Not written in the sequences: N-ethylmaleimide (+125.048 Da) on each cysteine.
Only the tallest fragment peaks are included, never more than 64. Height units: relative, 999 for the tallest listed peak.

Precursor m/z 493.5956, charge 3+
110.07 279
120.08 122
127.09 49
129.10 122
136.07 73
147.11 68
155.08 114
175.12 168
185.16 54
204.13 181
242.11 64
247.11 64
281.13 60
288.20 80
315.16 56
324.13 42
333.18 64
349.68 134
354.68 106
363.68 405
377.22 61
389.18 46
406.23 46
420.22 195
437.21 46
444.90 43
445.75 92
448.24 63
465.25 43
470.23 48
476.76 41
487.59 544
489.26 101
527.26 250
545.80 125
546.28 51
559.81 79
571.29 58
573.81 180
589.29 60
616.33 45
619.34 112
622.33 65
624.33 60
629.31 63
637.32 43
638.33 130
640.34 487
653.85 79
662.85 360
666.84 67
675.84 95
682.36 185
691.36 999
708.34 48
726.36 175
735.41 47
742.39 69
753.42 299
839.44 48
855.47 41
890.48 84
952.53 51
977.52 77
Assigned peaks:
* 691.36 = y13++
* 487.59 = parent-H2O+++
* 640.34 = y6
* 363.68 = b7++
* 662.85 = y12++
* 753.42 = y7
* 110.07 = imm H
* 527.26 = y5
* 420.22 = b8++
* 682.36 = y13-H2O++
* 204.13 = y2
* 573.81 = b11++
* 726.36 = b7
* 638.33 = b12++
* 545.80 = y10++
* 129.10 = y1-H2O
* 120.08 = imm F
* 155.08 = b2
* 619.34 = y11++
* 354.68 = b7-H2O++
* 489.26 = y9++
* 445.75 = y8++
* 890.48 = y8
* 653.85 = y12-H2O++
* 977.52 = y9
* 147.11 = y1
* 666.84 = b13++
* 622.33 = y6-H2O
* 242.11 = b3
* 333.18 = y3
* 377.22 = y7++
* 589.29 = b6
* 571.29 = b6-H2O
* 315.16 = y3-H2O
* 952.53 = b9
* 127.09 = a2
* 839.44 = b8
* 708.34 = b7-H2O
* 470.23 = y4
* 735.41 = y7-H2O
* 437.21 = int IGHE
* 389.18 = b4
* 324.13 = int GHE
* 476.76 = b9++
Peptide: PGSFLSHLIGHEGK
Match confidence: high
Modified residues: none
Mass error: -1.9 ppm
Share of listed intensity explained: 83%
Backbone bonds with an ion: 13 of 13
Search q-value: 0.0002
Residues the ladder does not order: none

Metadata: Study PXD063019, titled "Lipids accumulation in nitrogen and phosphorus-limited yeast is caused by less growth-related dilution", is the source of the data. Organisms in this study: Yarrowia lipolytica and Rhodotorula toruloides. Sample conditions: strain: IFO0880; material: cells; method: label-free data-dependent acquisition, Orbitrap Fusion Lumos. Proteins were cut into peptides with trypsin. Fragmentation method: HCD.